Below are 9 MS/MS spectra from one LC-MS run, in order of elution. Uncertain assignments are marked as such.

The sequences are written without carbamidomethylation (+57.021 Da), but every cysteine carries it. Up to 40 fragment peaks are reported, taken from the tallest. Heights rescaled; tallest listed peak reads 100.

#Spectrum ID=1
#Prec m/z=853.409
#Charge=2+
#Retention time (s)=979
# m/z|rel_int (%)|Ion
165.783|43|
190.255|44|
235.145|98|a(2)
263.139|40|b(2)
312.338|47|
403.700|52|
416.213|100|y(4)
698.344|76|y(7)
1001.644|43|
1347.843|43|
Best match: YVNEDGTTKPNAPTAQ
Confidence: about even

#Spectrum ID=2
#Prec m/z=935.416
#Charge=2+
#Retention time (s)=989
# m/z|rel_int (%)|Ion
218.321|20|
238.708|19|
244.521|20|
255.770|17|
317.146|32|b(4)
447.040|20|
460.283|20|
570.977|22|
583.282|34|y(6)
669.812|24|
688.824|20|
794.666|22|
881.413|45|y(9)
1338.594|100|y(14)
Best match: STGASQPGSSEPSNPVSSGH
Confidence: about even

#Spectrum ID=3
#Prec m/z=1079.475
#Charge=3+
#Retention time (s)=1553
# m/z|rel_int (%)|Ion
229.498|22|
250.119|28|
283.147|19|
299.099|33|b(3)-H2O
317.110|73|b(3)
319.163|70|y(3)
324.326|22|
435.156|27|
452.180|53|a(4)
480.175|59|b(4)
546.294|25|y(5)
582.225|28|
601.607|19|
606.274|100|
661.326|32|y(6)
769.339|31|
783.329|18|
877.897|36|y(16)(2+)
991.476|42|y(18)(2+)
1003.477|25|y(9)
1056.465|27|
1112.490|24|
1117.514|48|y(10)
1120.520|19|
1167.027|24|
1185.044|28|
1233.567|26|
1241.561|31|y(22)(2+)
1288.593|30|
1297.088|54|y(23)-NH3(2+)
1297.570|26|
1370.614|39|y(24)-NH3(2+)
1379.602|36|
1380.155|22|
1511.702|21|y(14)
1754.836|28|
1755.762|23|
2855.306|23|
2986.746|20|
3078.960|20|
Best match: DSNYFQNEQENINESGHINNVEDNIN(+0.98)GK
Confidence: highly likely

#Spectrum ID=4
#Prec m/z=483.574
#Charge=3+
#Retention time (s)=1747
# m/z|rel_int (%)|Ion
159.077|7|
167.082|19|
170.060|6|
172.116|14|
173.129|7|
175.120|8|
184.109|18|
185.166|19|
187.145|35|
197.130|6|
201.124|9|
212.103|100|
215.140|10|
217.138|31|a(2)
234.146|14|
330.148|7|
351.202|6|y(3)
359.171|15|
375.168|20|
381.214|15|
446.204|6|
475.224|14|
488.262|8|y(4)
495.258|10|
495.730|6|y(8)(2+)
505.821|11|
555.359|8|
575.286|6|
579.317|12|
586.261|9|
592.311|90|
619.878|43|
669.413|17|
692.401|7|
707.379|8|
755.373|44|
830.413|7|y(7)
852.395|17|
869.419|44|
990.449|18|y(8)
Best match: MLTLCDNIHGFK
Confidence: more likely than not

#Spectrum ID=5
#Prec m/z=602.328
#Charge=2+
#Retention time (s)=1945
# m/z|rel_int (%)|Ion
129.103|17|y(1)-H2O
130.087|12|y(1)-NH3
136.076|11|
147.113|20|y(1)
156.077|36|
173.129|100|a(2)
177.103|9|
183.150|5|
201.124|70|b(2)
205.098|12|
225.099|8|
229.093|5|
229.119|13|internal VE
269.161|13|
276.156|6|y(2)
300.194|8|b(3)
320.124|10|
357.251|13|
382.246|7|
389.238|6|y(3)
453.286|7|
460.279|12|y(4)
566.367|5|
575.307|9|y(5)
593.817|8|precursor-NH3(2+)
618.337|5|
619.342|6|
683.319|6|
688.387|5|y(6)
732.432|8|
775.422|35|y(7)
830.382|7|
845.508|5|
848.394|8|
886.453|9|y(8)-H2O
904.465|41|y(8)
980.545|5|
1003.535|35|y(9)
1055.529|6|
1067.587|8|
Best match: SLVESLDALEK
Confidence: almost certain

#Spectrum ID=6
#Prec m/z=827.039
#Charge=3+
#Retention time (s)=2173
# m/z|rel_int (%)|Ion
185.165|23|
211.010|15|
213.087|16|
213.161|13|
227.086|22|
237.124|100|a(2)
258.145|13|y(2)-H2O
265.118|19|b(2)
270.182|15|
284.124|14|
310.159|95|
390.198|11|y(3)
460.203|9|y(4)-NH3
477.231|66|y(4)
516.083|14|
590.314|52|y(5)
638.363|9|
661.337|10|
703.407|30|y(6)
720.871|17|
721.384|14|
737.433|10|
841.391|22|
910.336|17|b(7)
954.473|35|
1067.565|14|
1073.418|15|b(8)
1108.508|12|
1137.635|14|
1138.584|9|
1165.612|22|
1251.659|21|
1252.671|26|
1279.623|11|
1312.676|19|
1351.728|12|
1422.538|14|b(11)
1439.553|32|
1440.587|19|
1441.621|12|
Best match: TYMDDHFYSFDK(+226.08)IISNEK
Confidence: about even

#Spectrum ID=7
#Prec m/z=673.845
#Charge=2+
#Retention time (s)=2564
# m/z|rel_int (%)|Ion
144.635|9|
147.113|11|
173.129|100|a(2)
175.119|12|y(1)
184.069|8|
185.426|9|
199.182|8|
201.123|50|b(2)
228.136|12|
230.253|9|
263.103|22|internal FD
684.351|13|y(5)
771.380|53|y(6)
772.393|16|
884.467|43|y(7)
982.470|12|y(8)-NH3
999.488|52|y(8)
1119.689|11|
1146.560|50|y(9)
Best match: SLFDLSNFTFR
Confidence: almost certain

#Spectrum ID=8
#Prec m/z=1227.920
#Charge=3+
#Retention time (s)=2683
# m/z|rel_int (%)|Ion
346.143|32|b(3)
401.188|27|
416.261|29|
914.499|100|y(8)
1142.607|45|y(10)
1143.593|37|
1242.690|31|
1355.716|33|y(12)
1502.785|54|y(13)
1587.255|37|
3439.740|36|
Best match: VDMYGPSDCEDNFIHSVVIFNVDLPINQESVK with an M+1 precursor
Confidence: about even
Other possibilities: VDMYGPSDCEDN(+0.98)FIHSVVIFNVDLPINQESVK (less likely)

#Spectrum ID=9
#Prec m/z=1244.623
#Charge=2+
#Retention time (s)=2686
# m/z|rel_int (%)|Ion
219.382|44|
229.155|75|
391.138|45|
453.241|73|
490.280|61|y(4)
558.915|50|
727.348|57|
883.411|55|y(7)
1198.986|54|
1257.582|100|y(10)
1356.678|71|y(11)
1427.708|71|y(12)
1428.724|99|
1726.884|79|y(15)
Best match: VGNNLTYADLAVFNLYDDIETK
Confidence: highly likely

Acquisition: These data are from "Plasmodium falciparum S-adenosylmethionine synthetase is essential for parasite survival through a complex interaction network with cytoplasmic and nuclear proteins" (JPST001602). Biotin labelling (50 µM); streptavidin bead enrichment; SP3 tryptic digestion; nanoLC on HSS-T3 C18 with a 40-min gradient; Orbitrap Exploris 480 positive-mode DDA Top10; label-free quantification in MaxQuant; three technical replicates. Sample details: organism: Plasmodium falciparum; strain: NF54; extract: streptavidin pull-down of biotinylated proteins; method: nanoLC-MS/MS Orbitrap Exploris 480 DDA positive mode. Protease used: trypsin. These are HCD spectra.